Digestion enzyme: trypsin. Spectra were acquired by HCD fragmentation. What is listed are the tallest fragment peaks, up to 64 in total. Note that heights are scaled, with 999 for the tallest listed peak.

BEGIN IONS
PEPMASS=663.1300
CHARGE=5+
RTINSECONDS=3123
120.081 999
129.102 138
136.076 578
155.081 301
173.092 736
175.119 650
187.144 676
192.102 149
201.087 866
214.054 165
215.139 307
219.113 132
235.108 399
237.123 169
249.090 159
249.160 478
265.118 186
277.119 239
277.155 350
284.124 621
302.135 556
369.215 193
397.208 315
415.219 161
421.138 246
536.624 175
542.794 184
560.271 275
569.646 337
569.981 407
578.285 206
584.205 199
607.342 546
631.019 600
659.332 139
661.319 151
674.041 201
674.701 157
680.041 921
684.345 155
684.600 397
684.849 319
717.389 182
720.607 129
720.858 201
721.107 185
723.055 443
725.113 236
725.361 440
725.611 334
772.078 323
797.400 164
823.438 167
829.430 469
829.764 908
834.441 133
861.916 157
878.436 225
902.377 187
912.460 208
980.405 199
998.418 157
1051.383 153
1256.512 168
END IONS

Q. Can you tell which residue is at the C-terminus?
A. Arginine, i.e. R.

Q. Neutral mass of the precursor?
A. The expression (m/z − 1.00728) × 5 evaluates to 3310.614 Da.

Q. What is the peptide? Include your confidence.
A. AETLYTM[Oxidation]GDFEFALVFYHRGYKLRPDR
Conf.: near certain
Runners-up: none

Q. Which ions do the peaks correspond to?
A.
* 120.081 = immonium F
* 136.076 = immonium Y
* 173.092 = a2
* 175.119 = y1
* 187.144 = int. TL-CO
* 201.087 = b2
* 215.139 = int. TL
* 219.113 = int. FA
* 237.123 = int. YT-CO
* 249.090 = int. TM[Oxidation]
* 249.160 = int. LY-CO
* 265.118 = int. YT
* 277.119 = int. FE
* 277.155 = int. LY
* 284.124 = b3-H2O
* 302.135 = b3
* 397.208 = b4-H2O
* 415.219 = b4
* 421.138 = int. TM[Oxidation]GD
* 536.624 = y12³⁺
* 560.271 = b5-H2O
* 569.646 = y13³⁺
* 569.981 = y13³⁺+i
* 578.285 = b5
* 607.342 = y14³⁺
* 631.019 = y15³⁺
* 661.319 = b6-H2O
* 680.041 = y16³⁺
* 723.055 = y17³⁺
* 772.078 = y18³⁺
* 829.430 = y20³⁺
* 829.764 = y20³⁺+i
* 878.436 = y21³⁺
* 980.405 = b9-H2O
* 998.418 = b9
* 1256.512 = b11-H2O

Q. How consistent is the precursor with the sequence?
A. The theoretical m/z is 663.1319, which gives an error of -2.9 ppm.

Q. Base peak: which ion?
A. Ion: immonium F. m/z: 120.081. Corresponds to the immonium ion of phenylalanine.

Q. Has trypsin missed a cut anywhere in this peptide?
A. Uncut after R19 and K22; total 2.

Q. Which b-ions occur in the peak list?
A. b2, b3, b4, b5 and b9.